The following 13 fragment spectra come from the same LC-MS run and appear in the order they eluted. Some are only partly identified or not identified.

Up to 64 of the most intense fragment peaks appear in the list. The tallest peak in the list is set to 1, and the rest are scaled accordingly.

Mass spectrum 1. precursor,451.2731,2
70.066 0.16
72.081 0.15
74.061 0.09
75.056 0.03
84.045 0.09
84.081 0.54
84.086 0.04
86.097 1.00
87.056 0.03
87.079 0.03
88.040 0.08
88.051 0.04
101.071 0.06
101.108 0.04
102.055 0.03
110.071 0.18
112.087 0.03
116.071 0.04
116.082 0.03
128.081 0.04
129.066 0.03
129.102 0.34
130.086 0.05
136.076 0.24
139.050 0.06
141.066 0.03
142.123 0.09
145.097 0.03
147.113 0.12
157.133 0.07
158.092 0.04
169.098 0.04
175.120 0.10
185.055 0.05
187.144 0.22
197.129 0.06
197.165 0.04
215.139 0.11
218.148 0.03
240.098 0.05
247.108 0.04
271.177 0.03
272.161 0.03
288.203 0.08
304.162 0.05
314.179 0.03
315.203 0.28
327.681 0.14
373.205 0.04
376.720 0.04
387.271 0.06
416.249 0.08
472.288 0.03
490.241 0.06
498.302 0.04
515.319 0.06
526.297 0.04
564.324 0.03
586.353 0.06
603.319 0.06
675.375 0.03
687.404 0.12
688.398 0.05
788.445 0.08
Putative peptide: ITTAVTPAK (0.99)
Peak annotations:
y1 147.113
y2 218.148
y3 315.203
y4 416.249
y5 515.319
y6 586.353
y7 687.404
y8 788.445
b2 215.139
y1-H2O 129.102
y1-NH3 130.086
b2-H2O 197.129
a2 187.144
int PA 169.098
int TAV 272.161
int TTAV 373.205
P immonium 70.066
V immonium 72.081
T immonium 74.061
K-NH3 immonium 84.081
L/I immonium 86.097
K immonium 101.108

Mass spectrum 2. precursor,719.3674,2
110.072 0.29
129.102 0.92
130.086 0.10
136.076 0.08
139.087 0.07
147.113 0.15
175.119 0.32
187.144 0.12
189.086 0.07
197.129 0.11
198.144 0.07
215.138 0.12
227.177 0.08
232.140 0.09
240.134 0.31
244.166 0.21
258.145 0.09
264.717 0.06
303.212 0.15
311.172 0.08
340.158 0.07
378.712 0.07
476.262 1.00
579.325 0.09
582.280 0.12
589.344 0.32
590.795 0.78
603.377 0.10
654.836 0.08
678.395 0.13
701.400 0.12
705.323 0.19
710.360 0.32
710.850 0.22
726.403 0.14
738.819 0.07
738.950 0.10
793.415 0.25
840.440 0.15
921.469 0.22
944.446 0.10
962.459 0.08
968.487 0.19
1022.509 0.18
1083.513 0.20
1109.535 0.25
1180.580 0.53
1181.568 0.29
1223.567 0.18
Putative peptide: EKPDQNHLPFGR (0.99)
Peak annotations:
y1 175.119
y2 232.140
y4 476.262
y5 589.344
y6 726.403
y7 840.440
y8 968.487
y9 1083.513
y10 1180.580
y10^2 590.795
y11^2 654.836
b2 258.145
b8 962.459
y10-NH3^2 582.280
b2-H2O 240.134
b8-H2O 944.446
precursor-H2O^2 710.360
precursor-NH3^2 710.850
H immonium 110.072

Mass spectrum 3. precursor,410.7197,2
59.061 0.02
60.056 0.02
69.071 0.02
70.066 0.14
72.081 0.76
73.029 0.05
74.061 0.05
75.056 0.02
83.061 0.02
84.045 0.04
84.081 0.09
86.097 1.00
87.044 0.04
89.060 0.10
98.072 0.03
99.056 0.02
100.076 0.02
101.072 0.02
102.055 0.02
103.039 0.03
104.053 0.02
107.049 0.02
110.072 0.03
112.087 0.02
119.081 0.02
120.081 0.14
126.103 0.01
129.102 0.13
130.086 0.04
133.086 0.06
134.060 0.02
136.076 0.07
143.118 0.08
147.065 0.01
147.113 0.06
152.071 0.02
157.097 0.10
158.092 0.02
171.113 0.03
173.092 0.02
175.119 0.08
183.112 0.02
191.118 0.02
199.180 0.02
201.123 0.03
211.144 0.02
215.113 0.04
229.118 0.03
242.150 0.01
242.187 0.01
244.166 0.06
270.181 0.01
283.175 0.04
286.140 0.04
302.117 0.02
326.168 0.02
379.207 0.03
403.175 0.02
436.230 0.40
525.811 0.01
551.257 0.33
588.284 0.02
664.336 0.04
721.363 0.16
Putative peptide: no confident match

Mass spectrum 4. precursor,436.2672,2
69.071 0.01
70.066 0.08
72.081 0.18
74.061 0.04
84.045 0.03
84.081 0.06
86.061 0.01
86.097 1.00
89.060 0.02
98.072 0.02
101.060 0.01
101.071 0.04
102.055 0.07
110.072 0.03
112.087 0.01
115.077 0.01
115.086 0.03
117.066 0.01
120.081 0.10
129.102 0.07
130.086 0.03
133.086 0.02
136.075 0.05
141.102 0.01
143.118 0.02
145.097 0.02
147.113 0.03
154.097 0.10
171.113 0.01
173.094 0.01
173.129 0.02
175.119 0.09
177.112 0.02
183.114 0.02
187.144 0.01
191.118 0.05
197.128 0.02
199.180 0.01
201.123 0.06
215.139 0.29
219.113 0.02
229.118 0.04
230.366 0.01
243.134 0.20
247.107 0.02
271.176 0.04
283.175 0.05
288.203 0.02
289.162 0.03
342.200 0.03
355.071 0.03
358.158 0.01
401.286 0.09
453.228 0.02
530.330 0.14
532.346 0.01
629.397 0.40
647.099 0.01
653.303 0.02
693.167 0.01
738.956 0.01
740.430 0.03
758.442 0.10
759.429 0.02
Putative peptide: LEDILLR (0.85)
Peak annotations:
y1 175.119
y2 288.203
y3 401.286
y5 629.397
y6 758.442
b2 243.134
b3 358.158
y2-NH3 271.176
y6-H2O 740.430
a2 215.139
int DI-CO 201.123
int DI 229.118
int DIL 342.200
E-H2O immonium 84.045
L/I immonium 86.097
E immonium 102.055
R-NH3 immonium 112.087

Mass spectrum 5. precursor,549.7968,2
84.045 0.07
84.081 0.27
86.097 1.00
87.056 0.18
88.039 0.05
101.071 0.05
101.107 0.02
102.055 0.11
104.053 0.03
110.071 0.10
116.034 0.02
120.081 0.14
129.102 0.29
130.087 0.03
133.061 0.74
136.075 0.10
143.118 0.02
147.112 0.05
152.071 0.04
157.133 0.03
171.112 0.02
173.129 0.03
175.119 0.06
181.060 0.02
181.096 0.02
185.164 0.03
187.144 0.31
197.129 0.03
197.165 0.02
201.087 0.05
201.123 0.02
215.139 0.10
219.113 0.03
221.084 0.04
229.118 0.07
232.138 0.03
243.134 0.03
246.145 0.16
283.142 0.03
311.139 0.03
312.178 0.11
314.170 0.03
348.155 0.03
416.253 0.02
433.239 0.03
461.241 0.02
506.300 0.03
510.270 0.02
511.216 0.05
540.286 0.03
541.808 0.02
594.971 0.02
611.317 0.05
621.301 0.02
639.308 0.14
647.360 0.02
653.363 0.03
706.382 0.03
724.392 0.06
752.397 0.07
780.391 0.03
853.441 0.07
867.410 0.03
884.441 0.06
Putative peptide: TIKYFAELN (0.85)
Peak annotations:
y1 133.061
y2 246.145
y7 884.441
b2 215.139
b4 506.300
b5 653.363
b6 724.392
b7 853.441
y1-NH3 116.034
y2-NH3 229.118
y7-NH3 867.410
b2-H2O 197.129
b6-H2O 706.382
a2 187.144
int AE 201.087
int FA 219.113
int EL 243.134
int YF-CO 283.142
int YF 311.139
int AEL 314.170
int FAE 348.155
int FAEL 461.241
int KYFA 510.270
int YFAE 511.216
E-H2O immonium 84.045
K-NH3 immonium 84.081
L/I immonium 86.097
N immonium 87.056
K immonium 101.107
E immonium 102.055
F immonium 120.081
Y immonium 136.075

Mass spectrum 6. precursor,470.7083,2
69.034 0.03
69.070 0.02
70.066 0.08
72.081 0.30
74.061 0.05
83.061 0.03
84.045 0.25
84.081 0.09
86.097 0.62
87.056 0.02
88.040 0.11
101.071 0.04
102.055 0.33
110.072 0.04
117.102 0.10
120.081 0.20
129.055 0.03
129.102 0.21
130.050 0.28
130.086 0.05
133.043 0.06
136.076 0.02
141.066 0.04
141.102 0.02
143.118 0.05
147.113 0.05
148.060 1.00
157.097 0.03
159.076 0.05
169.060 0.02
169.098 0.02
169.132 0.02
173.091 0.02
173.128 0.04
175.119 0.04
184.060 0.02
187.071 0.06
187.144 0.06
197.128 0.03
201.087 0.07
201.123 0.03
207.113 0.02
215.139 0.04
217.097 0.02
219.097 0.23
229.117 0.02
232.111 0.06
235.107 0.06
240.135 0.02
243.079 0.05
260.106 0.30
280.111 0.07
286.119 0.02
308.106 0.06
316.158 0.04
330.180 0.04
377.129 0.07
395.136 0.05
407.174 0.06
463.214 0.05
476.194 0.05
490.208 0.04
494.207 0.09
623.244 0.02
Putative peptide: VC[Carbamidomethyl]FSLDAE (0.70)
Peak annotations:
y1 148.060
y2 219.097
b2 260.106
b3 407.174
b4 494.207
y1-H2O 130.050
y2-H2O 201.087
b4-H2O 476.194
a2 232.111
int DA-CO 159.076
int SL-CO 173.128
int DA 187.071
int SL 201.123
int FS-CO 207.113
int FS-H2O 217.097
int LD 229.117
int FS 235.107
int C[Carbamidomethyl]F-CO 280.111
int C[Carbamidomethyl]F 308.106
int C[Carbamidomethyl]FS-H2O 377.129
int C[Carbamidomethyl]FS 395.136
int FSLD 463.214
V immonium 72.081
E-H2O immonium 84.045
L/I immonium 86.097
D immonium 88.040
E immonium 102.055
F immonium 120.081
C(cam) immonium 133.043

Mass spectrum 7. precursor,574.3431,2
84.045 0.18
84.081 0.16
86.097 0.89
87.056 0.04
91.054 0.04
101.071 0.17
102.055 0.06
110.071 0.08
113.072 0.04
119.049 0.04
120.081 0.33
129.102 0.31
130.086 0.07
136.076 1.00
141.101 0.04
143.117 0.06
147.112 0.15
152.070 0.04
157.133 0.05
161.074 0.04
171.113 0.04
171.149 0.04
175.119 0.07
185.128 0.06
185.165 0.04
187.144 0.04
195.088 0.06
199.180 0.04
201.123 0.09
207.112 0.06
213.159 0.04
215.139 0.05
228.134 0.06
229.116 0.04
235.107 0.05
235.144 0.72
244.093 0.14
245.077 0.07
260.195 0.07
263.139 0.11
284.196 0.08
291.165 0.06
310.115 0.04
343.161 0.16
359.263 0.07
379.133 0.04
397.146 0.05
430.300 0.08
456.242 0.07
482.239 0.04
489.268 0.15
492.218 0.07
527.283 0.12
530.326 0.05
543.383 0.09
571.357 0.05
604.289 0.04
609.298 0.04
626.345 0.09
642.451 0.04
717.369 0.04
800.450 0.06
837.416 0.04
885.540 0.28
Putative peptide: YVDQVIAVIK (0.90)
Peak annotations:
y1 147.112
y2 260.195
y3 359.263
y4 430.300
y5 543.383
y6 642.451
y8 885.540
b2 263.139
y1-H2O 129.102
y1-NH3 130.086
a2 235.144
int AV-CO 143.117
int IA-CO 157.133
int AV 171.113
int IA 185.128
int VI-CO 185.165
int VI 213.159
int QV 228.134
int DQ 244.093
int VIA 284.196
int VDQ 343.161
int DQVI 456.242
Q-NH3 immonium 84.045
K-NH3 immonium 84.081
L/I immonium 86.097
Q immonium 101.071
Y immonium 136.076

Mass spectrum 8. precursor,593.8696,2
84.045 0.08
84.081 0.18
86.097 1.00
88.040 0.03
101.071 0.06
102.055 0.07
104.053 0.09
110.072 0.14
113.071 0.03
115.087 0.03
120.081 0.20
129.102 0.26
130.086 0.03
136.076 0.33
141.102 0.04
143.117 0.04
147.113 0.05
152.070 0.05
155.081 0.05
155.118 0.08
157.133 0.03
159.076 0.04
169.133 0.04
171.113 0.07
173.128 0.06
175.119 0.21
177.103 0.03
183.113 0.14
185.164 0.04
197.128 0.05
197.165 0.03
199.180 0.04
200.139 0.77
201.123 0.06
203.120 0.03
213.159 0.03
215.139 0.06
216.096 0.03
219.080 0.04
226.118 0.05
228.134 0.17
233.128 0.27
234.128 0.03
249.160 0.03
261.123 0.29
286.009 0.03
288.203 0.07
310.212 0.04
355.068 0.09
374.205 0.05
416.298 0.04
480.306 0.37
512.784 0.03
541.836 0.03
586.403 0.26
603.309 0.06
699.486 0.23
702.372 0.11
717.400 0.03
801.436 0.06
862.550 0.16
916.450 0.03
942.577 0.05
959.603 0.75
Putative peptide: NLPYIGILKR (0.90)
Peak annotations:
y1 175.119
y3 416.298
y5 586.403
y6 699.486
y7 862.550
y8 959.603
y8^2 480.306
b2 228.134
y8-NH3 942.577
a2 200.139
int IG-CO 143.117
int IG 171.113
int PY-CO 233.128
int PY 261.123
int LPY 374.205
K-NH3 immonium 84.081
L/I immonium 86.097
Y immonium 136.076

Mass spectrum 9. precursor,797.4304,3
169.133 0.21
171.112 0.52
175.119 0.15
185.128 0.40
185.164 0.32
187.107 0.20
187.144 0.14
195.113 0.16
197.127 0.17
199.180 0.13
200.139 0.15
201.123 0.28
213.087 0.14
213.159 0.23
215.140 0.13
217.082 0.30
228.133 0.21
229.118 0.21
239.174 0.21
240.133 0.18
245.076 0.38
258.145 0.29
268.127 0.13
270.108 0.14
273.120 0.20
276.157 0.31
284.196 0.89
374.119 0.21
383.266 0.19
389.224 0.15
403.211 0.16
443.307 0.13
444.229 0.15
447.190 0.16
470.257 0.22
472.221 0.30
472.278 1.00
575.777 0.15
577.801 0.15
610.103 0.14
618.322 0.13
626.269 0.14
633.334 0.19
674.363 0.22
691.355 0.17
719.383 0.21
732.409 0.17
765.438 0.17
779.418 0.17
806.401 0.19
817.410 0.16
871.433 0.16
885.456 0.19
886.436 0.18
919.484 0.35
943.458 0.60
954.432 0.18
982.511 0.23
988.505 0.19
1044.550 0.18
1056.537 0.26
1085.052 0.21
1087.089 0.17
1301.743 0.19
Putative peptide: none found

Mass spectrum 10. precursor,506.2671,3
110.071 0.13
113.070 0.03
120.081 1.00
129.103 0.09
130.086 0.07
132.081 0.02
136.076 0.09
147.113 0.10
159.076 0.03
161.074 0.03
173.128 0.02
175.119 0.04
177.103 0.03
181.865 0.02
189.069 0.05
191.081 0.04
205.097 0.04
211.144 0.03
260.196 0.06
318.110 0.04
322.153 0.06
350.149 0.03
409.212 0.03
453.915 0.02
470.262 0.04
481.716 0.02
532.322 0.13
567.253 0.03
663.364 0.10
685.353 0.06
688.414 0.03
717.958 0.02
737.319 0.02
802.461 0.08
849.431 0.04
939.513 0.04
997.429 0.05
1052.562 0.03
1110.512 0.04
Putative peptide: FGMELHNLSDILK (0.95)
Peak annotations:
y1 147.113
y2 260.196
y6 688.414
y7 802.461
y8 939.513
y8^2 470.262
y12^2 685.353
b2 205.097
y1-H2O 129.103
y1-NH3 130.086
a2 177.103
int GM-CO 161.074
int GM 189.069
int GME 318.110
H immonium 110.071
F immonium 120.081

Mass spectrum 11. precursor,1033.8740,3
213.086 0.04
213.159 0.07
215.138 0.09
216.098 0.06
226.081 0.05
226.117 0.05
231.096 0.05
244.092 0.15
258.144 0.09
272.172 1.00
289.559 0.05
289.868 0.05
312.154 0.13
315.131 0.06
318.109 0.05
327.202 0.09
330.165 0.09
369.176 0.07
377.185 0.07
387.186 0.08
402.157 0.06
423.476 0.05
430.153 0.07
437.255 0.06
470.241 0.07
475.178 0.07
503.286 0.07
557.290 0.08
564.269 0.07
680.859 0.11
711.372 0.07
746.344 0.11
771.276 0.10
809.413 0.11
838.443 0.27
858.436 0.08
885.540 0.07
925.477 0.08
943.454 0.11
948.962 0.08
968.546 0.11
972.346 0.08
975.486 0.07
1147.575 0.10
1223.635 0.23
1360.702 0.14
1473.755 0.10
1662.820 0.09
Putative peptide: no peptide assigned

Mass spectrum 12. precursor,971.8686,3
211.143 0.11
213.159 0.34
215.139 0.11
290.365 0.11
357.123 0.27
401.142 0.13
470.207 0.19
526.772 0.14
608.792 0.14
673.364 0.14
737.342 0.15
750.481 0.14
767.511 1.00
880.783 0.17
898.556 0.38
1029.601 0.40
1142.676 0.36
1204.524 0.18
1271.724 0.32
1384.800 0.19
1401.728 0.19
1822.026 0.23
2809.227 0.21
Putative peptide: VLIGEC[Carbamidomethyl]PADHPLVQIELMMPILGIVR (0.90)
Peak annotations:
y7 767.511
y8 898.556
y9 1029.601
y10 1142.676
y11 1271.724
y12 1384.800
b2 213.159
b13 1401.728
y7-NH3 750.481
int PL 211.143

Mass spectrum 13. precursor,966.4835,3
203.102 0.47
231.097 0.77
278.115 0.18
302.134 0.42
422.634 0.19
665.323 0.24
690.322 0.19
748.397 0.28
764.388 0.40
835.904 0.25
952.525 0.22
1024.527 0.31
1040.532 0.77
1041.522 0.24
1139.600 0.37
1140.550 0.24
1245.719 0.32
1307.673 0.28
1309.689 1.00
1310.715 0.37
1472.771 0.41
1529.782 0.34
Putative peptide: not identified

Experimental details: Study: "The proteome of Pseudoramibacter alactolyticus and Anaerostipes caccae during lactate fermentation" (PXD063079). The study's record names Anaerostipes caccae and Pseudoramibacter alactolyticus. Sample conditions: material: cells; time: mid-exponential phase. Enzyme used for proteolysis: trypsin. The instrument was Q Exactive, and the fragmentation method was HCD.